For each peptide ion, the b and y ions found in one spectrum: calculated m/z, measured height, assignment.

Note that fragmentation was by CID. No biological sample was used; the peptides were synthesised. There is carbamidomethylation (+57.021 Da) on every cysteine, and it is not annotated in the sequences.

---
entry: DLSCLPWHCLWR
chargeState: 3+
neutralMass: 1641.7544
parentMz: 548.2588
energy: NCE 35
mz: [175.119,229.118,316.150,361.198,386.190,474.282,476.181,479.229,505.232,527.756,584.298,589.265,634.313,641.789,664.313,686.318,707.829,734.829,764.371,771.372,872.397,957.451,1009.456,1054.504]
I: [1,7,1,1,1,1,1,1,1,20,3,2,1,1,14,1,100,1,1,1,1,1,1,1]
ann: ["y1+","b2+","b3+","y2+","y5++","y3+","b4+","y6++","b8++","y7++","y8++","b5+","y4+","b10++","y9++","b6+","y10++","b11++","y11++","y5+","b7+","y6+","b8+","y7+"]

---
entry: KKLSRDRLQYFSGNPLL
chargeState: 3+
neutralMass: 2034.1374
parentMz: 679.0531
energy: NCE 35
mz: [229.160,245.186,257.197,307.211,342.239,364.724,370.281,442.775,456.282,457.313,499.317,513.303,563.346,600.335,613.414,644.878,654.359,718.412,728.441,747.404,761.928,789.923,790.439,833.439,847.460,884.542,889.981,895.987,910.467,952.529,954.029,997.627,1038.526,1125.685,1307.711]
I: [1,1,1,1,3,1,1,1,1,1,1,1,1,2,4,1,1,1,1,1,1,1,1,1,100,1,1,1,1,15,9,1,1,1,1]
ann: ["b4++","y2+","b2+","b5++","y3+","b6++","b3+","b7++","y4+","b4+","b8++","y5+","b9++","y6+","b5+","b10++","y11++","b11++","b6+","y7+","b12++","y13++","b13++","y14++","b14++","b7+","y15++","b15++","y8+","b16++","y16++","b8+","y9+","b9+","y11+"]

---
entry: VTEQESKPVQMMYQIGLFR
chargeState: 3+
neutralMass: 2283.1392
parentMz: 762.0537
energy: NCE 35
mz: [246.650,303.192,322.187,330.166,367.221,435.271,448.753,450.227,458.225,492.293,514.273,563.791,579.794,587.267,605.377,629.311,643.823,674.299,693.357,694.831,733.436,741.883,776.363,802.394,805.931,840.392,849.447,896.499,896.934,913.968,925.445,981.987,998.515,1027.539,1042.519,1055.521,1126.574,1158.580,1257.614,1286.638,1385.707,1388.655,1551.718,1610.854]
I: [1,3,9,3,3,15,7,1,5,76,9,21,13,19,44,29,13,28,10,42,79,27,12,17,14,47,32,100,100,24,40,16,18,28,37,16,6,15,7,2,1,7,2,1]
ann: ["y4++","y5++","y2+","b3+","y6++","y3+","y7++","b8++","b4+","y4+","y8++","b10++","y9++","b5+","y5+","b11++","y10++","b6+","y11++","b12++","y6+","y12++","b13++","b7+","y13++","b14++","y14++","y7+","b15++","y15++","b16++","b17++","b9+","y8+","y17++","b18++","b10+","y9+","b11+","y10+","y11+","b12+","b13+","y13+"]

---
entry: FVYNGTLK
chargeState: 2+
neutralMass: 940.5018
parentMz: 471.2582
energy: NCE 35
mz: [147.113,247.144,260.197,348.190,361.245,397.724,410.207,418.266,524.250,532.309,581.272,682.320,695.372,794.441,795.404]
I: [1,24,1,1,1,1,2,2,1,5,1,1,100,3,2]
ann: ["y1+","b2+","y2+","y6++","y3+","y7++","b3+","y4+","b4+","y5+","b5+","b6+","y6+","y7+","b7+"]

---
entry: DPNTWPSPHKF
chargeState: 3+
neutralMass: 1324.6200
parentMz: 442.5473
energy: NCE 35
mz: [166.086,213.087,216.124,264.650,294.181,308.166,327.130,356.692,428.178,431.240,449.732,500.256,516.730,528.293,557.277,580.778,605.804,614.257,615.325,711.310,712.378,798.342,895.394,898.457,999.505]
I: [10,8,2,11,9,8,2,43,14,100,6,14,2,29,48,6,5,6,7,1,13,1,1,1,1]
ann: ["y1+","b2+","y3++","y4++","y2+","y5++","b3+","y6++","b4+","y3+","y7++","y8++","b9++","y4+","y9++","b10++","y10++","b5+","y5+","b6+","y6+","b7+","b8+","y7+","y8+"]

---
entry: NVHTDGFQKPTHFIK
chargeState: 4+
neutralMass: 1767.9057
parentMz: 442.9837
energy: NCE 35
mz: [147.113,176.092,182.113,204.136,214.119,248.146,260.197,272.666,284.130,290.845,312.640,323.190,343.170,351.178,371.716,375.521,382.554,401.561,407.265,435.763,450.204,452.225,454.890,473.586,499.793,503.913,519.272,541.607,544.324,552.295,562.778,567.252,573.327,601.838,613.302,624.274,645.372,659.351,681.831,709.875,742.425,755.365,771.342,778.404,811.907,870.520,899.401]
I: [2,1,1,1,4,1,1,1,1,1,1,1,1,2,9,1,2,35,8,6,1,1,3,8,4,3,100,4,2,15,1,7,2,7,1,2,1,3,1,4,5,1,1,1,1,1,1]
ann: ["y1+","b3++","y4+++","y3++","b2+","y6+++","y2+","y4++","b5++","y7+++","b6++","y5++","b9+++","b3+","y6++","b10+++","y9+++","y10+++","y3+","y7++","b8++","b4+","b12+++","y12+++","y8++","b13+++","y13+++","b14+++","y4+","y14+++","b10++","b5+","y9++","y10++","b11++","b6+","y5+","y11++","b12++","y12++","y6+","b13++","b7+","y13++","b14++","y7+","b8+"]

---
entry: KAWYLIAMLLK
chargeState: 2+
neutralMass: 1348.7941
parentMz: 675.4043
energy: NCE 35
mz: [200.139,260.197,288.183,331.687,373.281,386.219,388.229,401.267,423.747,482.799,489.267,504.321,549.282,575.359,602.352,611.357,662.366,688.443,775.450,801.527,846.487,964.590,977.528,1090.612,1150.669,1203.696,1221.706]
I: [4,12,1,1,11,9,2,2,2,1,8,27,19,41,7,6,24,38,24,56,27,58,25,41,89,30,100]
ann: ["b2+","y2+","y5++","b5++","y3+","b3+","b6++","y7++","b7++","y8++","b8++","y4+","b4+","y5+","b10++","y10++","b5+","y6+","b6+","y7+","b7+","y8+","b8+","b9+","y9+","b10+","y10+"]

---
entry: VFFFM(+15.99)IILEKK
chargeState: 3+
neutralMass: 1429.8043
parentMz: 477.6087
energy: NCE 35
mz: [138.108,147.113,247.144,259.171,275.208,315.713,372.255,394.213,404.250,517.334,519.307,592.841,630.419,666.375,688.316,743.503,801.400,890.538,914.484,1027.568,1156.611,1184.675]
I: [1,1,8,1,1,1,1,1,1,1,5,100,2,16,1,1,1,1,1,1,1,1]
ann: ["y2++","y1+","b2+","y4++","y2+","y5++","y6++","b3+","y3+","y4+","y8++","y9++","y5+","y10++","b5+","y6+","b6+","y7+","b7+","b8+","b9+","y9+"]

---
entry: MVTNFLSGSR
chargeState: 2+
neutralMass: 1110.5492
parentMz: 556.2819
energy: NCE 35
mz: [175.119,231.116,262.151,319.172,332.164,390.704,406.204,441.227,446.207,490.762,519.289,593.275,666.357,706.359,780.400,793.391,850.413,881.448,937.445,980.516]
I: [1,19,2,17,6,1,38,13,4,2,40,17,17,13,18,6,1,100,2,5]
ann: ["y1+","b2+","y2+","y3+","b3+","y7++","y4+","y8++","b4+","y9++","y5+","b5+","y6+","b6+","y7+","b7+","b8+","y8+","b9+","y9+"]

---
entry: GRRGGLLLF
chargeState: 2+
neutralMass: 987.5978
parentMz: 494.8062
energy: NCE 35
mz: [166.086,214.130,242.641,279.170,299.183,355.725,370.231,388.245,392.254,412.267,427.252,466.295,484.274,505.338,562.360,597.358,619.381,710.442,775.482,823.526]
I: [17,3,3,19,10,62,7,1,1,100,2,7,2,1,1,3,2,8,7,7]
ann: ["y1+","b2+","b5++","y2+","b6++","b7++","b3+","y7++","y3+","b8++","b4+","y8++","b5+","y4+","y5+","b6+","y6+","b7+","y7+","b8+"]

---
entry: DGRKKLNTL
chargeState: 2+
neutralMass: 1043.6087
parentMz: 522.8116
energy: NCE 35
mz: [173.056,229.130,233.150,293.177,329.157,347.193,349.719,358.737,406.741,436.787,457.252,457.264,460.277,465.298,585.347,588.372,698.431,716.466,812.474,913.521,929.589]
I: [1,1,3,1,6,1,3,1,10,1,34,34,1,100,7,4,7,2,4,1,1]
ann: ["b2+","b4++","y2+","b5++","b3+","y3+","b6++","y6++","b7++","y7++","b4+","b8++","y4+","y8++","b5+","y5+","b6+","y6+","b7+","b8+","y8+"]

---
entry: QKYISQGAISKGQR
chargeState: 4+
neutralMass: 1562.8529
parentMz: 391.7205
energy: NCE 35
mz: [129.084,152.092,163.436,175.119,180.603,192.447,230.142,244.651,257.161,267.158,272.828,288.167,303.178,310.674,315.514,344.525,344.709,360.199,374.703,380.227,382.219,402.228,403.214,408.738,420.224,421.235,436.574,438.732,463.921,472.767,479.272,488.294,495.274,516.283,533.308,538.790,572.825,575.326,620.340,631.349,654.357,688.410,695.378,748.399,759.447,805.420,816.469,876.457,989.541]
I: [2,1,1,2,1,1,1,8,1,1,1,12,1,2,3,14,14,9,2,9,3,2,2,38,1,1,2,1,10,12,4,3,1,100,1,1,1,2,1,1,2,1,1,1,1,1,1,1,1]
ann: ["b2++","y2++","y4+++","y1+","y3++","y5+++","y6+++","y4++","b2+","b4++","y8+++","y5++","y2+","b5++","y9+++","y10+++","y6++","y3+","b6++","y7++","y11+++","b11+++","b7++","y8++","b3+","b12+++","y12+++","b8++","b13+++","y9++","y13+++","y4+","b9++","y10++","b4+","b10++","y11++","y5+","b5+","b12++","y12++","y6+","b13++","b6+","y7+","b7+","y8+","b8+","b9+"]